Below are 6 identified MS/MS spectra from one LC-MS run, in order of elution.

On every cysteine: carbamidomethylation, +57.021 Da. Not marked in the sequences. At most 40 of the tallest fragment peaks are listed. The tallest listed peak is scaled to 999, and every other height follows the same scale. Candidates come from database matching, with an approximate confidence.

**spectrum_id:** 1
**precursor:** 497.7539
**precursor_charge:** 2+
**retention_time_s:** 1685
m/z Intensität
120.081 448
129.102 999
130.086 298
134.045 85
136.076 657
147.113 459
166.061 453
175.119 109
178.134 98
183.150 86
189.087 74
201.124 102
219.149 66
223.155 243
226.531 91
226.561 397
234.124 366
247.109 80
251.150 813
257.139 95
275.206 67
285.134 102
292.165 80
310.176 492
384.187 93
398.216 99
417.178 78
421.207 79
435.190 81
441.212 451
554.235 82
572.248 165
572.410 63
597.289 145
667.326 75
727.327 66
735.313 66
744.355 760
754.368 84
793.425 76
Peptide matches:
1) LHFGTEYK (99%)
Calculated mass: 993.4920 Da
Ion assignments:
129.102  y1-H2O
251.150  b2
744.355  y6
136.076  immonium Y
310.176  y2
147.113  y1
441.212  y7(2+)
120.081  immonium F
130.086  y1-NH3
223.155  a2
597.289  y5
285.134  internal HF
398.216  b3
257.139  internal HF-CO
435.190  internal FGTE
292.165  y2-H2O
421.207  y3-H2O
667.326  b6-H2O
727.327  y6-NH3

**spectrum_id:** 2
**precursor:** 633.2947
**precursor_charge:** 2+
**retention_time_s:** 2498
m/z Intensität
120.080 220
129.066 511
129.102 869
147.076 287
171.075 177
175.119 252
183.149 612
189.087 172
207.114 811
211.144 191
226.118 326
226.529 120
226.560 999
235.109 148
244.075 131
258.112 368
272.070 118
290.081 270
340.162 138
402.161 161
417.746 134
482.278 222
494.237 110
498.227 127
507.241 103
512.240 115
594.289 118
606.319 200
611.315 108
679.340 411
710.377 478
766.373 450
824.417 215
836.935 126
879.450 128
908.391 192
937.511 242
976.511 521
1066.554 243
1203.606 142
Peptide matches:
1) ECPISPSSFNK (90%)
Calculated mass: 1264.5758 Da
Ion assignments:
129.102  y1-H2O
976.511  y9
766.373  y7
679.340  y6
290.081  b2
120.080  immonium F
879.450  y8
272.070  b2-H2O

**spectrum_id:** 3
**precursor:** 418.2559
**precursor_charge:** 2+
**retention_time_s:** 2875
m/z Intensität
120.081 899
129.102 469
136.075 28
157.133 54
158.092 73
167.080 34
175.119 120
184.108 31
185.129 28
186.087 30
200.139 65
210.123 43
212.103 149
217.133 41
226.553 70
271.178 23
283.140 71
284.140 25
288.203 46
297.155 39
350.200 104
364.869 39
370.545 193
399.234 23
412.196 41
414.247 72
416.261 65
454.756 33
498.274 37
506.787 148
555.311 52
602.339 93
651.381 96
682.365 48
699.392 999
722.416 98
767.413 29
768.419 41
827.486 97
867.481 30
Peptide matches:
1) IASYLLR (90%)
Calculated mass: 834.4963 Da
Ion assignments:
175.119  y1
722.416  y6
651.381  y5
158.092  y1-NH3
157.133  a2
288.203  y2
185.129  b2
136.075  immonium Y
271.178  y2-NH3

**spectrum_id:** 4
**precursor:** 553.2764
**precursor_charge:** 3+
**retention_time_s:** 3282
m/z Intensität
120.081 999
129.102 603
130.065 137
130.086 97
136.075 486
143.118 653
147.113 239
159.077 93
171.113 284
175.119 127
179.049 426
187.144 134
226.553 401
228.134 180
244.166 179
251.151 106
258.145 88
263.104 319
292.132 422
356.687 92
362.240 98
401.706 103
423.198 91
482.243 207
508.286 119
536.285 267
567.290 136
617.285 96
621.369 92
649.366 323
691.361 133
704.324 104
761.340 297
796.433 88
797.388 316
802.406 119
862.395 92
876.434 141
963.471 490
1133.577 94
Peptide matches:
1) HIDGLLFTGSGDSNPK (99%)
Calculated mass: 1656.8107 Da
Ion assignments:
120.081  immonium F
129.102  y1-H2O
649.366  b6
761.340  y8
536.285  b5
147.113  y1
244.166  y2
508.286  a5
251.151  b2
704.324  y7
130.086  y1-NH3
617.285  y6
621.369  a6
862.395  y9
423.198  b4
796.433  b7

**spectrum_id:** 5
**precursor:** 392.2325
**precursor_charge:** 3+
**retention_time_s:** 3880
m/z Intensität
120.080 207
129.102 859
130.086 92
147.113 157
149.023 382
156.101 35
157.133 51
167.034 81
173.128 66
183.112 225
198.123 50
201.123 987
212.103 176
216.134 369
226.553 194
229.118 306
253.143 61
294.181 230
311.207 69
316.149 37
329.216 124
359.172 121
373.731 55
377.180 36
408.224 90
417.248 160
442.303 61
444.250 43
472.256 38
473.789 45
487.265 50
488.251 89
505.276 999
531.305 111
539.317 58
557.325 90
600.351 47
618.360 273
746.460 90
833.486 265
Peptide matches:
1) LDLSKIPNFK (99%)
Calculated mass: 1173.6758 Da
Ion assignments:
505.276  y4
201.123  a2
129.102  y1-H2O
216.134  internal SK
229.118  b2
618.360  y5
833.486  y7
294.181  y2
120.080  immonium F
212.103  internal PN
417.248  y7(2+)
147.113  y1
329.216  internal LSK
359.172  internal PNF
531.305  y9(2+)
130.086  y1-NH3
746.460  y6
557.325  b5
408.224  y3
488.251  y4-NH3
311.207  internal LSK-H2O
442.303  internal LSKI
253.143  y4(2+)
539.317  b5-H2O
373.731  y6(2+)
198.123  internal SK-H2O
487.265  y4-H2O
473.789  y8(2+)
472.256  internal IPNF
316.149  internal DLS

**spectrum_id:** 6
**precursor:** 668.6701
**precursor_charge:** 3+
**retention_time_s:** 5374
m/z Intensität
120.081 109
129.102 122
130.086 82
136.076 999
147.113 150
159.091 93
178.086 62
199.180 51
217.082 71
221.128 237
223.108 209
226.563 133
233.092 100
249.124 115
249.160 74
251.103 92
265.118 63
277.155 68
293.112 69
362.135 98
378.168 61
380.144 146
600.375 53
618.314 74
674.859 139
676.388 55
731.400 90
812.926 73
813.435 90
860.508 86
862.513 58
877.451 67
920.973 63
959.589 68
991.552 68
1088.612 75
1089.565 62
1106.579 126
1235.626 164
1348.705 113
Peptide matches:
1) YSEYLLEDEAIRDFIK (99%)
Calculated mass: 2002.9888 Da
Ion assignments:
136.076  immonium Y
223.108  a2
1235.626  y10
147.113  y1
380.144  b3
674.859  y11(2+)
1106.579  y9
129.102  y1-H2O
1348.705  y11
120.081  immonium F
233.092  b2-H2O
362.135  b3-H2O
251.103  b2
813.435  y13(2+) iso1
731.400  y12(2+)
130.086  y1-NH3
249.160  internal YL-CO
618.314  y10(2+)
812.926  y13(2+)
217.082  internal SE
293.112  internal EY
991.552  y8
277.155  internal YL
877.451  y14(2+)
265.118  internal EY-CO
920.973  y15(2+)
1089.565  y9-NH3
862.513  y7

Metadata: Organism(s): Fervidobacterium pennivorans DSM 9078. The sample: strain: DSM 9078; genome: CP003260. enzyme=trypsin. Acquisition instrument: Orbitrap Exploris 480.